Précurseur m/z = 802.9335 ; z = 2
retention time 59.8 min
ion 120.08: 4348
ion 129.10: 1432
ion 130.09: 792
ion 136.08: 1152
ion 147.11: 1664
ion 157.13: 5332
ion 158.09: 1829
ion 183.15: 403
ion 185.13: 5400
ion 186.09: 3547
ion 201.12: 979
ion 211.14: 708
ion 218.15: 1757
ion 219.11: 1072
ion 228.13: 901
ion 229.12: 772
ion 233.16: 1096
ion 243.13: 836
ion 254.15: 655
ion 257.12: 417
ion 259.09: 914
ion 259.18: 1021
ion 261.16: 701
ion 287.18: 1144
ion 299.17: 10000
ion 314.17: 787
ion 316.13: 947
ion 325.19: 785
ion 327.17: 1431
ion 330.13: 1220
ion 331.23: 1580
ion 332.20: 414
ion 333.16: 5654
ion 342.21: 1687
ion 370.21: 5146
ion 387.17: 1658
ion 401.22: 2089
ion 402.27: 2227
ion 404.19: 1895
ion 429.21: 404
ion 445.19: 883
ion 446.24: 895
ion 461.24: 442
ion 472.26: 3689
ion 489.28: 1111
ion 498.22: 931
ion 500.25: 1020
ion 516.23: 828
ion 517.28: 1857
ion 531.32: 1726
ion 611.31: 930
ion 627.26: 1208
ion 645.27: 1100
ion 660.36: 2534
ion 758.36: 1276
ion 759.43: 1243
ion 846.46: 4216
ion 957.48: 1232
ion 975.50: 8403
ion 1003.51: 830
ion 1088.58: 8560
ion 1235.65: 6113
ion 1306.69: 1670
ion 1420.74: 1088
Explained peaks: 147.11 -> y1, 218.15 -> y2, 331.23 -> y3, 402.27 -> y4, 531.32 -> y5, 660.36 -> y6, 759.43 -> y7, 846.46 -> y8, 975.50 -> y9, 1088.58 -> y10, 1235.65 -> y11, 1306.69 -> y12, 1420.74 -> y13, 185.13 -> b2, 299.17 -> b3, 370.21 -> b4, 517.28 -> b5, 129.10 -> y1-H2O, 130.09 -> y1-NH3, 201.12 -> y2-NH3, 957.48 -> y9-H2O, 500.25 -> b5-NH3, 157.13 -> a2, 342.21 -> a4, 489.28 -> a5, 158.09 -> internal NA-CO, 186.09 -> internal NA, 219.11 -> internal AF, 228.13 -> internal LN, 229.12 -> internal VE, 233.16 -> internal FI-CO, 243.13 -> internal IE, 259.09 -> internal EE, 261.16 -> internal FI, 314.17 -> internal EAL, 330.13 -> internal EEA, 332.20 -> internal AFI, 333.16 -> internal NAF, 445.19 -> internal ESVE, 446.24 -> internal LNAF, 461.24 -> internal AFIE, 120.08 -> immonium F
Leading candidate: ALNAFIESVEEALAK, 0.99
Mods: none | Calculated mass: 1603.8457 Da | Precursor mass error: +4.2 ppm | Share of listed intensity explained: 80% | From protein: Histone family protein DNA-binding protein (Cthe_2657, A3DIS7) | Neutral mass: 1603.852 Da | Order not fixed by the main ion series: A1-L2

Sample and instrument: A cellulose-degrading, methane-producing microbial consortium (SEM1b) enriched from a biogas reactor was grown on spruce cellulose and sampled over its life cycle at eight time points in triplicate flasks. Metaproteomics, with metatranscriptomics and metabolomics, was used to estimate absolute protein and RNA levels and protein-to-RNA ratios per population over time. Sample details: organism: SEM1b microbial consortium (Ruminiclostridium thermocellum, Coprothermobacter proteolyticus, Methanothermobacter thermautotrophicus and others); material: cells from culture; medium: spruce cellulose medium; time: 13 h. Protein digestion was performed with trypsin. These are HCD spectra acquired on Q Exactive.